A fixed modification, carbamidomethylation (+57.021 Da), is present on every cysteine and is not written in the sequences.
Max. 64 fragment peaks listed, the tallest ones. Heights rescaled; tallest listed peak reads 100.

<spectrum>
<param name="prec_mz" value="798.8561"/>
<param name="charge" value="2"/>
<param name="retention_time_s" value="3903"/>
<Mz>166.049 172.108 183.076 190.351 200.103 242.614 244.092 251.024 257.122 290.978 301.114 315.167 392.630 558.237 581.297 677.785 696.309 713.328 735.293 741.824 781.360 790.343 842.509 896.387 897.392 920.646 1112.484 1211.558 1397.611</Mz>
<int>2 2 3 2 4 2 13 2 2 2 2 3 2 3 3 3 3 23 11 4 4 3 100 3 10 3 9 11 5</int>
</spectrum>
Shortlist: {"AQGDISEN(deam)AEYEAAK": "90%"}
Modifications: deamidation on N8
Elemental formula: C66H101N17O29
Backbone bonds with an ion: 6 of 14
Protein match: Transcription elongation factor GreA (greA, A0A150WIW4)
Position in protein: 43-57
Organism: Bdellovibrio bacteriovorus
Neutral mass: 1595.698 Da
Fragment annotation:
581.297 y5
781.360 y7
896.387 y8
1112.484 y10
1397.611 y13
200.103 b2
257.122 b3
183.076 b2-NH3
172.108 a2
790.343 precursor-NH3^2

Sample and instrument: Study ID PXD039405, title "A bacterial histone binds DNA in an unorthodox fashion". Conditions of this sample: organism: Bdellovibrio bacteriovorus; material: cells; extract: whole cell extract; method: Q Exactive, HCD, 120 min gradient. For digestion, trypsin was used. Fragmentation type: HCD.